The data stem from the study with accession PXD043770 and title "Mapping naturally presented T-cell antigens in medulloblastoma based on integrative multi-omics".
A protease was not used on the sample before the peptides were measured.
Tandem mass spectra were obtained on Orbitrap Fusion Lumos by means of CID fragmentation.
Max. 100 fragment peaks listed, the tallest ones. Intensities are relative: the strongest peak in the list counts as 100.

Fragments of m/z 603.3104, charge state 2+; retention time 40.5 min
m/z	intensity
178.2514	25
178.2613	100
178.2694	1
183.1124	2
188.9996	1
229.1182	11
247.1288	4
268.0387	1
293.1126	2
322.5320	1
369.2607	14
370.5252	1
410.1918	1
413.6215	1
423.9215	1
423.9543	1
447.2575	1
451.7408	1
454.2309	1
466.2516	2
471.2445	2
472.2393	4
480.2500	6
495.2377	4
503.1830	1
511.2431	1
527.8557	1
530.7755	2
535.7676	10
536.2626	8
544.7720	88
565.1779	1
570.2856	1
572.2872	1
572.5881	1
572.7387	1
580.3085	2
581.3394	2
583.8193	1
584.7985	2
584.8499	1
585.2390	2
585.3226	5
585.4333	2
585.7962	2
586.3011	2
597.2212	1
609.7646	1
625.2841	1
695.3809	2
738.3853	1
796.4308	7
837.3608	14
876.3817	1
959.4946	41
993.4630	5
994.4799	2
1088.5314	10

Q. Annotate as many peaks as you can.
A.
  229.1182 y2-H2O
  247.1288 y2
  293.1126 int YE
  369.2607 b3
  410.1918 y3
  471.2445 b8-H2O^2+
  480.2500 b8^2+
  511.2431 y4
  535.7676 b9-H2O^2+
  536.2626 b9-NH3^2+
  544.7720 b9^2+
  581.3394 b5
  625.2841 y5
  695.3809 b6
  796.4308 b7
  837.3608 y7
  959.4946 b8
  993.4630 y8
  1088.5314 b9

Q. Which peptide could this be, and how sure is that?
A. IVRPDNTYEV
Chance of being right: 99%